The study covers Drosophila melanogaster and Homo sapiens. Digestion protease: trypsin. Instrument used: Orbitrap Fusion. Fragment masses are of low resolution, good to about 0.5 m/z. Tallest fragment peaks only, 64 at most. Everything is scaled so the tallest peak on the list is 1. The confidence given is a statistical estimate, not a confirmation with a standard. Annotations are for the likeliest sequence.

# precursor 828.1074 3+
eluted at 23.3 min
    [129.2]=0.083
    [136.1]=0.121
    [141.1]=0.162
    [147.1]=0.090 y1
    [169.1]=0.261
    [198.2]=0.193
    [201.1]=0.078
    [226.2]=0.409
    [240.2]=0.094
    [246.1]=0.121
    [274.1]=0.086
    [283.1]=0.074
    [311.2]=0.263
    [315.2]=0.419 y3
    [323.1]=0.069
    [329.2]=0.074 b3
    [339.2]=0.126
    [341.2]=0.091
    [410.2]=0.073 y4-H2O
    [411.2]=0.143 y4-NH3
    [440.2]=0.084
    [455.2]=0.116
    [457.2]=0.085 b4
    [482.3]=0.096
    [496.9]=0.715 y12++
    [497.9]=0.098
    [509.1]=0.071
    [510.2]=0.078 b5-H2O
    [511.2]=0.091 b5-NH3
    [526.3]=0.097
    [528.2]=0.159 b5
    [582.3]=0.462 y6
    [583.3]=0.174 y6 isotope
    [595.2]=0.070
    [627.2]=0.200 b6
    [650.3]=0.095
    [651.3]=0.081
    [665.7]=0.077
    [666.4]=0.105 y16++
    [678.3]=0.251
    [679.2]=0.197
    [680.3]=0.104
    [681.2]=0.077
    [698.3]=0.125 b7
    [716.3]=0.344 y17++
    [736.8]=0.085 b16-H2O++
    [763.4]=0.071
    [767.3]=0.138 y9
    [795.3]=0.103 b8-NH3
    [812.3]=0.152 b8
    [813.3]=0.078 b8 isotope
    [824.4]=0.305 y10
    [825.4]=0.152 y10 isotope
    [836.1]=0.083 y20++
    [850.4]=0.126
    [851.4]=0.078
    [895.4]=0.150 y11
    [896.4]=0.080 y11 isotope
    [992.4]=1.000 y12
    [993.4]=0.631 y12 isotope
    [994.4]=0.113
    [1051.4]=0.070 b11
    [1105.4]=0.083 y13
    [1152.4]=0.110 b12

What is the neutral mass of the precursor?
That works out to 2481.300 Da: (m/z − 1.00728) × 3.

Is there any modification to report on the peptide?
Negative.

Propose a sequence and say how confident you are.
  AEQQAVANPAATPAGLPAGGGAPGLPAK (prob. 0.99)

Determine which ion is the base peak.
The ion at m/z 992.4 is y12, corresponding to the last 12 residues (PAGGGAPGLPAK), charge 1+.